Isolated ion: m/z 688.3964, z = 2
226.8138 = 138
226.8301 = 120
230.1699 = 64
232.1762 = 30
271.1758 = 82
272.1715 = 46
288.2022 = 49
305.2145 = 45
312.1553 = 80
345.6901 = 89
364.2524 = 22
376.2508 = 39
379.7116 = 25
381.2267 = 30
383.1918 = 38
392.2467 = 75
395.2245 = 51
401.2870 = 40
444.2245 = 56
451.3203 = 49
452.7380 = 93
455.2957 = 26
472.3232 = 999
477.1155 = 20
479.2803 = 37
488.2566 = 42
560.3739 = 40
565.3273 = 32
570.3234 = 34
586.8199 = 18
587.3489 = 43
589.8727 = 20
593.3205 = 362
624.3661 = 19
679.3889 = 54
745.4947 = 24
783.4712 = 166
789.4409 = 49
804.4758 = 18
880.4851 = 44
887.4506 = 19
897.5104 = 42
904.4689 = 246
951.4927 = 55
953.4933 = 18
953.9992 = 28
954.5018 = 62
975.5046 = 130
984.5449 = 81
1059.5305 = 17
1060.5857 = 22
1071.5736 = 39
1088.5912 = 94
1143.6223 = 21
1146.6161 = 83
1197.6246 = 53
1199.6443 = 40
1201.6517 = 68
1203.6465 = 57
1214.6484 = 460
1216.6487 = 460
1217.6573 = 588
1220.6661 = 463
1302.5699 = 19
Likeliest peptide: (+304.21)-SSNPVDALIR, probability 0.99
Modifications: a TMTpro tag on the N-terminus
Monoisotopic mass: 1374.7792 Da
Mass error: -0.7 ppm
Bond coverage: 7 of 9
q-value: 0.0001
From protein: Hypothetical zinc metalloprotease (Bd3787, Q6MGY2)
Taxon: Bdellovibrio bacteriovorus
Measured neutral mass: 1374.778 Da
Residues whose order the peaks leave open: P4-V5, I9-R10
What each peak is:
mz,ion
271.1758,y2-NH3
288.2022,y2
305.2145,whole tag
312.1553,int PVD
364.2524,a1
383.1918,int PVDA
392.2467,b1
401.2870,y3
455.2957,y4-NH3
472.3232,y4
479.2803,b2
565.3273,a3
570.3234,y5-NH3
587.3489,y5
593.3205,b3
679.3889,parent-H2O++
783.4712,y7
789.4409,b5
880.4851,y8-NH3
897.5104,y8
904.4689,b6
975.5046,b7
984.5449,y9
1088.5912,b8

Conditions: The analysed material came from Bdellovibrio bacteriovorus HD100. The digestion used trypsin. Measurements were performed with Orbitrap Fusion Lumos as the instrument.